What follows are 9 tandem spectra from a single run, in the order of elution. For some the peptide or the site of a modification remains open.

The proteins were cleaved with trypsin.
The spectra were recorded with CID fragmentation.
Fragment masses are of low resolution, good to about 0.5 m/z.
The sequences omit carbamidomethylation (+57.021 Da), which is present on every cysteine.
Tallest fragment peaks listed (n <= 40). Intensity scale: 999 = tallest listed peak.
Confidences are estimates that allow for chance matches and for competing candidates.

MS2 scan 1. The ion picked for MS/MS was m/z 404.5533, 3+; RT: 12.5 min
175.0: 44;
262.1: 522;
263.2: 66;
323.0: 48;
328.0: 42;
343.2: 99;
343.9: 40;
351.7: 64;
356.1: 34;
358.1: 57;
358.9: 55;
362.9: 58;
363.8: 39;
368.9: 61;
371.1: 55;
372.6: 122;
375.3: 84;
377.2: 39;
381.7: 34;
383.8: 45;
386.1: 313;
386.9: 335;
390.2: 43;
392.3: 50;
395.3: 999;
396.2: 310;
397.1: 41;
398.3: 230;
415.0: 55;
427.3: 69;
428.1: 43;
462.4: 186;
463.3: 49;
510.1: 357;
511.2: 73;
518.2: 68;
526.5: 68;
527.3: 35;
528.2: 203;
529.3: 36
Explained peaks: no ion series assigned
Rank 1: no confident match

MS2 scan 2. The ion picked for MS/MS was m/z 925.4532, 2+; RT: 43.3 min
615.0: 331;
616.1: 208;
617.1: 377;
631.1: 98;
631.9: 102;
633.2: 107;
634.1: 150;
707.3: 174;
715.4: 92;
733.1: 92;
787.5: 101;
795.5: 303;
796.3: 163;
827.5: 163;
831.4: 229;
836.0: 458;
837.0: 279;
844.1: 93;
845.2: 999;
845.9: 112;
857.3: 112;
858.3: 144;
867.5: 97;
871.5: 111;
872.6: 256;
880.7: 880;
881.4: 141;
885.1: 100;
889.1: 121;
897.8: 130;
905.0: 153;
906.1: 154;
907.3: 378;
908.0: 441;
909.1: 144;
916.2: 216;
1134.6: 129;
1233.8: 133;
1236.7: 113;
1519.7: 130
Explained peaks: y17++ = 881.4, b10 = 1134.6, b15++ = 795.5, b16++ +V = 845.2, b17++ +A = 880.7, y8 or b6-H2O = 715.4, precursor-H2O++ = 916.2
Rank 1: SFIQQEGTDKPESAAVAA isolated at M+1
P(correct): 60%
Alternatives: CELERVEM(+15.99)AVSAARGR 10%

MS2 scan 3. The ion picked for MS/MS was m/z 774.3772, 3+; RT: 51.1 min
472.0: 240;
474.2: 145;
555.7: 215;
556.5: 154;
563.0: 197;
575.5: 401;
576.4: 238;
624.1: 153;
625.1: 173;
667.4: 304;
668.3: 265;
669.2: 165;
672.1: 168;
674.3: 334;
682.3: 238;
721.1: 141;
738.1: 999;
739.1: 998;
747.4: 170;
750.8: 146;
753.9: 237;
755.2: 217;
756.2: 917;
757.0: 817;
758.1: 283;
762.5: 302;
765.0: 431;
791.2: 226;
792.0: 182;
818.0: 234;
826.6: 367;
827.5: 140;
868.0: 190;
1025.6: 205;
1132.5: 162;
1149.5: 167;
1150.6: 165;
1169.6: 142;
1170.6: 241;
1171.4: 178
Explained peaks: y6 = 667.4, y7 +A = 738.1, y11 = 1149.5, y11++ = 575.5, b6 = 682.3, b10 = 1169.6, b14++ = 791.2, b15++ +A = 826.6, y12++ or b11-H2O++ = 625.1
Rank 1: DHQTLSMQEVPENAAPGQLPR isolated at M+3
P(correct): 25%
Alternatives: DHQTLSMQEVPEN(+0.98)AAPGQLPR isolated at M+2 20%; DHQTLSMQEVPENAAPGQ(+0.98)LPR isolated at M+2 10%; DHQTLSMQ(+0.98)EVPENAAPGQLPR isolated at M+2 5%

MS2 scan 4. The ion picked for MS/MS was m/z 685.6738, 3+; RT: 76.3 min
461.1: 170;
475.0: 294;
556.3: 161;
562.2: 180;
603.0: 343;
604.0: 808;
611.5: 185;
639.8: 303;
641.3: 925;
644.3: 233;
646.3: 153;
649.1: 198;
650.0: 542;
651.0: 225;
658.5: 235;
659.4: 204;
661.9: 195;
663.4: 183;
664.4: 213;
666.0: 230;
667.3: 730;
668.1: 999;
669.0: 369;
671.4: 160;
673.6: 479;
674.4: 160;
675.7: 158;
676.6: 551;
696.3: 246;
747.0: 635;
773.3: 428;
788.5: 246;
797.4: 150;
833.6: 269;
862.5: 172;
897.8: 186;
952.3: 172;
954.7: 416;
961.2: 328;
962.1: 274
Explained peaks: y4 = 461.1, y5 +T = 562.2, y6 +T = 663.4, y8 +GL = 833.6, y12++ = 641.3, b6 = 773.3, b10++ = 611.5, b11++ +G = 639.8, b12++ +L = 696.3, b13++ +T = 747.0, b14++ +T = 797.4, b16++ +EA = 897.8, y6-NH3 = 646.3, b14-H2O++ = 788.5
Rank 1: HYDPLFPFGFGLTTEAKN isolated at M+1
P(correct): 60%
Alternatives: HYDPLFPFGFGLTTEANK isolated at M+1 30%

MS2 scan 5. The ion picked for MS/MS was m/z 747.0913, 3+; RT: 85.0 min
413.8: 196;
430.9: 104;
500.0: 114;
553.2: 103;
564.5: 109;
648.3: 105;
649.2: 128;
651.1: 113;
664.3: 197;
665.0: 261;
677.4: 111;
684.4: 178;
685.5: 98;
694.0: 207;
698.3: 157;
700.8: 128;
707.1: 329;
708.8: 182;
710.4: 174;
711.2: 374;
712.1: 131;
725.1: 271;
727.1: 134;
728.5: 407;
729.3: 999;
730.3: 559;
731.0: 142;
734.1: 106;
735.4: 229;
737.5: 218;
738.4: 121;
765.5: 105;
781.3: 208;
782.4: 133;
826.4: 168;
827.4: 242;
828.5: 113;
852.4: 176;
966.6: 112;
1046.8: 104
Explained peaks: y7 = 729.3, y8 +P = 826.4, y8++ = 413.8, y13++ = 694.0, b7 = 710.4, b14++ = 707.1, b9 or b17++ = 852.4, y7 iso1 = 730.3
Rank 1: ELIVAALAAGEFNLPPPPPPPK isolated at M+1
P(correct): 70%

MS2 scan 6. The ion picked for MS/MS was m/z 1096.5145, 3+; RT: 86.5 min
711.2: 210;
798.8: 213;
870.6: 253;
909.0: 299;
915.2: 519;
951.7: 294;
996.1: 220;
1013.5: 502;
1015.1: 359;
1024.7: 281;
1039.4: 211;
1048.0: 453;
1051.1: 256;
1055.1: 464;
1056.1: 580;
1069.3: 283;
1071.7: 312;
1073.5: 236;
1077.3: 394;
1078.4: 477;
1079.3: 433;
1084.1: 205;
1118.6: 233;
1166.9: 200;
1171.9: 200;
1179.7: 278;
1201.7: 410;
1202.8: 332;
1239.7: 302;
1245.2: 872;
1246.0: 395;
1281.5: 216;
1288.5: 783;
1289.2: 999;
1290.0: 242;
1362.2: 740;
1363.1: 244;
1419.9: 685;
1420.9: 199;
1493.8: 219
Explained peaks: y21++ = 1051.1, y24++ +ADD = 1201.7, y25++ +S = 1245.2, y26++ +S = 1288.5, y27++ +F = 1362.2, y28++ +D = 1419.9, y29+++ +F = 996.1, b6 = 711.2, b22++ = 1118.6
Rank 1: DSVFDFSSADDSLAAAAEDSSFSLVDAKPPPK isolated at M+1
P(correct): 90%
Chemical formula: C144H216N34O54

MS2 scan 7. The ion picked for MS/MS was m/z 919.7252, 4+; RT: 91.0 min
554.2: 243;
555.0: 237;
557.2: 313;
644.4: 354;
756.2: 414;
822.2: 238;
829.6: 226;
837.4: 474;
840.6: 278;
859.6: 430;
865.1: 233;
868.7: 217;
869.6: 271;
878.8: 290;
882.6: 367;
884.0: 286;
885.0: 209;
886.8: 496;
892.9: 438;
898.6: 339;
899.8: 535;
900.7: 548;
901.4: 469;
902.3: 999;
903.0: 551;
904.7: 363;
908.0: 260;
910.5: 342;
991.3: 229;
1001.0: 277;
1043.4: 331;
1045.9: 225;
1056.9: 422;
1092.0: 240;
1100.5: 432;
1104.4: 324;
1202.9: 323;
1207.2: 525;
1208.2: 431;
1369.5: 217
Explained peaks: y8 = 756.2, y9 +L = 869.6, y23++ = 1202.9, b9 = 901.4, b11 +AA = 1043.4, b18++ = 884.0
Rank 1: AFNLIDGAVAANNPTLLAMNQVAEHMVLAGQQPAGK isolated at M+1
P(correct): 55%

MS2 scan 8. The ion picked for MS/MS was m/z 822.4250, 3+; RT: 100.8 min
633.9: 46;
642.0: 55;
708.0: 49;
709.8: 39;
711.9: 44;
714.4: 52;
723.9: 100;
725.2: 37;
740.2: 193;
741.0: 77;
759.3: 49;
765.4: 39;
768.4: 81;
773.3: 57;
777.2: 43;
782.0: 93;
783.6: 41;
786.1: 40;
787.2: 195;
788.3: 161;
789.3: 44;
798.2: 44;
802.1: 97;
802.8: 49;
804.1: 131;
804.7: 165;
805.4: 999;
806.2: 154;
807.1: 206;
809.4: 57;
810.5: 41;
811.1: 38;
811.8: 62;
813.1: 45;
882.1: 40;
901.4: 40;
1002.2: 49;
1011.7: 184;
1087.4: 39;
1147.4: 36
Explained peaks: y7 = 759.3, y9 +AA = 901.4, b14-H2O++ = 723.9
Rank 1: DLSQPIDVPVLDATVAAFYGTGSK isolated at M+1
P(correct): 35%

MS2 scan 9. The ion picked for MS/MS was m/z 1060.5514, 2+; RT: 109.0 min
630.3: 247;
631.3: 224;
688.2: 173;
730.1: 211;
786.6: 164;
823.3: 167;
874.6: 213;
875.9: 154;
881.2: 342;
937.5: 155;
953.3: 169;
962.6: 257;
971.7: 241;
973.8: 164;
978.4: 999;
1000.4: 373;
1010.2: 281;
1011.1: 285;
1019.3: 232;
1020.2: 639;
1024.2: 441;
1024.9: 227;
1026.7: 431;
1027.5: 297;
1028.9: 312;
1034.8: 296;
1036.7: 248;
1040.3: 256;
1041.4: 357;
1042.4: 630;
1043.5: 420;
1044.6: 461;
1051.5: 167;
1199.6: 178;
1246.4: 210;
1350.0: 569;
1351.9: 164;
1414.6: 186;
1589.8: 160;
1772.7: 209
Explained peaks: y6 = 630.3, y8 +VG = 786.6, y10 +YS = 1036.7, y11 +Y = 1199.6, b10 = 1246.4, b16 = 1772.7, b12-H2O = 1414.6
Rank 1: DTNSLLEFYYSVGGLLSLK isolated at M+1
P(correct): 65%